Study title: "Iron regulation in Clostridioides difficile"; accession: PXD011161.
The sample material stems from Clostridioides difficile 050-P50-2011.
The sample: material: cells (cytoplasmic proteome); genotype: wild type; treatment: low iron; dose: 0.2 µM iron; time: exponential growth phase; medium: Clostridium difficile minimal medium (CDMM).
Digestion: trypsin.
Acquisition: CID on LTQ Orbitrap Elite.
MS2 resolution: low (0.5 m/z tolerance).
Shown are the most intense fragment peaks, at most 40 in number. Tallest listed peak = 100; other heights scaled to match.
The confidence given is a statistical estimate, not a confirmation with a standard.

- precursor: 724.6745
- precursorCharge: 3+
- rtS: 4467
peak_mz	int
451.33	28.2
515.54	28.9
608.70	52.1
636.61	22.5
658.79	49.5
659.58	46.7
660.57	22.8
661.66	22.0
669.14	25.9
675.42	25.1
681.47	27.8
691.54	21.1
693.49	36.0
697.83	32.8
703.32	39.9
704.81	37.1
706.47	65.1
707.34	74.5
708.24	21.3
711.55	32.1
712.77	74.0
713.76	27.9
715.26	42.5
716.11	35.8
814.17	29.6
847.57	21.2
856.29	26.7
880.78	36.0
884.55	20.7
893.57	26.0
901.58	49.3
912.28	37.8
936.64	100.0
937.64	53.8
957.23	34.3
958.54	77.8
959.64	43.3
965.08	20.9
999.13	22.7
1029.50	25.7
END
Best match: ESDDVFYTWAGPEVAVASTK, high, 90%
Modified residues: none
Matched intensity: 35%
Backbone bonds with an ion: 8 of 19
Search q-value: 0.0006
Neutral mass: 2171.002 Da
Identified fragments:
675.42 y(7)
901.58 y(9)
451.33 y(9)++
958.54 y(10)
1029.50 y(11)
515.54 y(11)++
608.70 y(12)++
658.79 y(13)++
814.17 y(15)++
693.49 b(6)
856.29 b(7)
957.23 b(8)
636.61 b(11)++
959.64 y(10) isotope